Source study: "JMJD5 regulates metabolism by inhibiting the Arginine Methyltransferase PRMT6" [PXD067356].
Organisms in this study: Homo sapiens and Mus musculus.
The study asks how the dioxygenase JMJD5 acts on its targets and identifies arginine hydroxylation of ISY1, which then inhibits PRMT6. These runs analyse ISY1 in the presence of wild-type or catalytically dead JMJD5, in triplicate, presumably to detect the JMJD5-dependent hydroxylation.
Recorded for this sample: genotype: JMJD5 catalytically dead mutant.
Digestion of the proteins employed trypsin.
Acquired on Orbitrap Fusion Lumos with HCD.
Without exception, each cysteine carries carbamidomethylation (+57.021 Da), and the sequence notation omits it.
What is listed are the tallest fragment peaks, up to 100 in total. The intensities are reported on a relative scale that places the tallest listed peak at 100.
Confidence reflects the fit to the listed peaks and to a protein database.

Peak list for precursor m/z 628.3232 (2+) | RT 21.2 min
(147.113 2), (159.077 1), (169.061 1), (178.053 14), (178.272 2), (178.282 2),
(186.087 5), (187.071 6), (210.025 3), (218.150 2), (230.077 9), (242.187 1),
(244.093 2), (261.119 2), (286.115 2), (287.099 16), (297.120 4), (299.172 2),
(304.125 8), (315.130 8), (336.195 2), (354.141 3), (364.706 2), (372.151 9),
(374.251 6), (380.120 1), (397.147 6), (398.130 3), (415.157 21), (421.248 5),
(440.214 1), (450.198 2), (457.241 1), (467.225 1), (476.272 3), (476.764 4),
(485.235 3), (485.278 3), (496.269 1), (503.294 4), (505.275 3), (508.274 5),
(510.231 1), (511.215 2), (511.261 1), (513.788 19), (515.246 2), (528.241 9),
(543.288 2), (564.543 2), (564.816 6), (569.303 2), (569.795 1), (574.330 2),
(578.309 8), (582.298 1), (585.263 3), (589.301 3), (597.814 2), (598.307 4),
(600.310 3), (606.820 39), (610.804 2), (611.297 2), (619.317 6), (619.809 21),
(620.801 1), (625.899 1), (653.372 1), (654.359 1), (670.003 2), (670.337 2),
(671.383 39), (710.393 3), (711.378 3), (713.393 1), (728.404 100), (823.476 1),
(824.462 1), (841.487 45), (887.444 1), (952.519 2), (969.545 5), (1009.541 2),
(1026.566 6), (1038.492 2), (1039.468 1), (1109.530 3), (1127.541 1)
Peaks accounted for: 147.113 y1; 159.077 int EG-28; 169.061 int EG-18; 186.087 int GQ; 187.071 int EG; 218.150 y2; 230.077 b2; 287.099 b3; 297.120 int EGQ-18; 299.172 int GQL; 315.130 int EGQ; 336.195 y6(2+); 364.706 y7(2+); 374.251 y3; 397.147 b4-18; 398.130 b4-17; 415.157 b4; 421.248 y8(2+); 476.272 y9-18(2+); 476.764 y9-17(2+); 485.278 y9(2+); 503.294 y4; 505.275 y10-17(2+); 510.231 b5-18; 511.215 b5-17; 513.788 y10(2+); 528.241 b5; 569.303 y11-18(2+); 569.795 y11-17(2+); 574.330 y5; 578.309 y11(2+); 585.263 b6; 619.317 p-18(2+); 619.809 p-17(2+); 653.372 y6-18; 654.359 y6-17; 671.383 y6; 710.393 y7-18; 711.378 y7-17; 728.404 y7; 823.476 y8-18; 824.462 y8-17; 841.487 y8; 952.519 y9-17; 969.545 y9; 1009.541 y10-17; 1026.566 y10; 1038.492 b10; 1109.530 b11
Top candidate: (+43.01)-GEGQLGPAERAK
P(correct): 85%
Calculated mass: 1254.6317 Da
Bonds covered: 11 of 11
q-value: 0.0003
Organism: Homo sapiens
Measured neutral mass: 1254.632 Da
Order not shown by the fragments: none